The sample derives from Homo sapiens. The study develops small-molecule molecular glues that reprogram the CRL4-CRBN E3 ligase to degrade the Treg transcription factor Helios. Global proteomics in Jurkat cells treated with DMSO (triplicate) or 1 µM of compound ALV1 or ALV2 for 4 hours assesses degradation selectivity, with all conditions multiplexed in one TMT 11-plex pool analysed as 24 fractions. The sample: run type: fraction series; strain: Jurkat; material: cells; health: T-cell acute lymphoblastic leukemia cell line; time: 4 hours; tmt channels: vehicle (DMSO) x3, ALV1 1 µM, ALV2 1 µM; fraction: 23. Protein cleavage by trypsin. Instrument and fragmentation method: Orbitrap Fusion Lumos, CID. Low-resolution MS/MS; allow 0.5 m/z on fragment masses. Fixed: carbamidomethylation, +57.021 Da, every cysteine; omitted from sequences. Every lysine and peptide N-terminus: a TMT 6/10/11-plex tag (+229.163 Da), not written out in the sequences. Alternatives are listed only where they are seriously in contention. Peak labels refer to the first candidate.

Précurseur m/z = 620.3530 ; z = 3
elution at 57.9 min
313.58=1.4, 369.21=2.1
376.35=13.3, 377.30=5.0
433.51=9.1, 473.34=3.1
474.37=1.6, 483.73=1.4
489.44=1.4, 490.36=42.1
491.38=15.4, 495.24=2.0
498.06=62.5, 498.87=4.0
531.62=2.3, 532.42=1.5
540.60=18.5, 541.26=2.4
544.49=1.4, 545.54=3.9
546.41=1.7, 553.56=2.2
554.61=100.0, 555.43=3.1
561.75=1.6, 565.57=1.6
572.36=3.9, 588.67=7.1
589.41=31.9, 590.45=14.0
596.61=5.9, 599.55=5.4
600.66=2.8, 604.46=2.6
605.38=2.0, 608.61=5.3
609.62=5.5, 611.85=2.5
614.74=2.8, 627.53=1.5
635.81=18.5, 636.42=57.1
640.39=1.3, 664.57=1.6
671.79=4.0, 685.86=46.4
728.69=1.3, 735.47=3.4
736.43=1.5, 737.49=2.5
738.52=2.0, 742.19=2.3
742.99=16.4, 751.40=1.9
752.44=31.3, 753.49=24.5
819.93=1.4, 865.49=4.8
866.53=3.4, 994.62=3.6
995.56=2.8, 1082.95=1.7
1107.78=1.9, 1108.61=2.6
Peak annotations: y1 376.35, y2 490.36, y3 589.41, y4 752.44, b2 495.24, b4 737.49, b4++ 369.21, b7++ 554.61, b8++ 635.81, b9++ 685.86, y2-NH3 473.34, y3-NH3 572.36, y4-NH3 735.47, y5++ or b5++ 433.51, y6++ or b6++ 498.06, y2 M+1 491.38, y3 M+1 590.45, y4-NH3 M+1 736.43
Peptide: QHLEQEIYVNK
Reliability: confident, 98%
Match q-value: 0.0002
Protein match: Kinesin-like protein KIF14 (KIF14, Q15058)
Location: 1016-1026
Observed mass: 1858.037 Da